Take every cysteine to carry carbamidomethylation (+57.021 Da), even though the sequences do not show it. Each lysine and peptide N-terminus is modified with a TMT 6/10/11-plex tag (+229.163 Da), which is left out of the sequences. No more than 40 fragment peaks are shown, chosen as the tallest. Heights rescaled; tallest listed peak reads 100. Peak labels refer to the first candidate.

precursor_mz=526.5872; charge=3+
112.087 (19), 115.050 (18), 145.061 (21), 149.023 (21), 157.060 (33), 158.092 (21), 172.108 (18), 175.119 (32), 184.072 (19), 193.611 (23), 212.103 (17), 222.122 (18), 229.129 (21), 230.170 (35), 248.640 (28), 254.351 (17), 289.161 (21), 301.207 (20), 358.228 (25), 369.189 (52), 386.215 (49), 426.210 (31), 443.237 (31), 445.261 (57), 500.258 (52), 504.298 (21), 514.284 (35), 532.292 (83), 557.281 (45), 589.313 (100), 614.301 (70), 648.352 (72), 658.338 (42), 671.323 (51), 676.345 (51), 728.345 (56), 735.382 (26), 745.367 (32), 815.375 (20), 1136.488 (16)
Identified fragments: [(175.12, "y1"), (289.16, "y3"), (386.22, "y4"), (193.61, "y4^2"), (443.24, "y5"), (222.12, "y5^2"), (500.26, "y6"), (557.28, "y7"), (614.30, "y8"), (671.32, "y9"), (728.35, "y10"), (815.38, "y11"), (301.21, "b1"), (358.23, "b2"), (445.26, "b3"), (532.29, "b4"), (589.31, "b5"), (676.35, "b6"), (158.09, "y1-NH3"), (369.19, "y4-NH3"), (426.21, "y5-NH3"), (514.28, "b4-H2O"), (658.34, "b6-H2O"), (745.37, "b7-H2O"), (504.30, "a4"), (648.35, "a6"), (115.05, "int. GG"), (145.06, "int. GS"), (212.10, "int. GGP"), (112.09, "imm R-NH3"), (230.17, "intact tag")]
Peptide call: AGSSGSSSGGGGGGPGGR
How sure: secure
Monoisotopic mass: 1576.7393 Da; Precursor mass error: +0.3 ppm; Share of listed intensity explained: 86%; Backbone bonds with an ion: 16 of 17; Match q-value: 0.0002; Organism: Homo sapiens; Precursor neutral mass: 1576.740 Da; Order not shown by the fragments: none

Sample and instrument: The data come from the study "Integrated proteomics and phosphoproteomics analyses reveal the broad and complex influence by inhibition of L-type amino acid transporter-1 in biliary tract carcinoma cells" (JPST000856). The biological source of the sample is Homo sapiens. Sample details: strain: KKU-213; material: biliary tract cancer cells; extract: whole proteome. Protease: trypsin. Mass spectrometer used: Q Exactive.